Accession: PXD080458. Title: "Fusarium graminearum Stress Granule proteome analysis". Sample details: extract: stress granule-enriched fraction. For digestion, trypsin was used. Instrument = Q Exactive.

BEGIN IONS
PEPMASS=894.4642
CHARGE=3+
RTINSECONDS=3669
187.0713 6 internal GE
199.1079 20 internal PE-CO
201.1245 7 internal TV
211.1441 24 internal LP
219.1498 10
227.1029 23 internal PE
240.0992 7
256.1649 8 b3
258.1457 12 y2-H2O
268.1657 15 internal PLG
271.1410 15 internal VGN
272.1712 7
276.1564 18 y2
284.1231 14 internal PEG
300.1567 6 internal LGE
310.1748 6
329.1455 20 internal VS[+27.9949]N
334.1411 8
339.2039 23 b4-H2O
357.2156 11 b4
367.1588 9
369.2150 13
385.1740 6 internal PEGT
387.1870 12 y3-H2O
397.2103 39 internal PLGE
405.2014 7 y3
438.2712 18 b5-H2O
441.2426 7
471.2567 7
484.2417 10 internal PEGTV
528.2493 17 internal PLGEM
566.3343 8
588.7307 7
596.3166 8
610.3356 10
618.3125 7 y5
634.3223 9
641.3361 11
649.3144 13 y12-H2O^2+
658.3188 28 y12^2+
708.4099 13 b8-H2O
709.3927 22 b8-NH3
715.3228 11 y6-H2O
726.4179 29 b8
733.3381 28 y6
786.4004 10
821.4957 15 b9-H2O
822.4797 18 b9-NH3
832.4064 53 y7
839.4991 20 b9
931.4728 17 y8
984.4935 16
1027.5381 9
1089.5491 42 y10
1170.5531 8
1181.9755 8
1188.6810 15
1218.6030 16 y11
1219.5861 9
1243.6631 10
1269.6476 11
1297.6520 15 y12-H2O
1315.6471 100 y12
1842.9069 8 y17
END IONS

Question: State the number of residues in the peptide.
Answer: Its length is 26 residues.

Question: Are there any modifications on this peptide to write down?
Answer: Yes, list formylation on S21.

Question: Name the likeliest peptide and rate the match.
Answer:
1. AALTVGNVLPLGEMPEGTVVS[+27.9949]NVEEK - 90%

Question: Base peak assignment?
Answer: Peak m/z 1315.6471 -> y12: the last 12 residues (PEGTVVSNVEEK), charge 1+.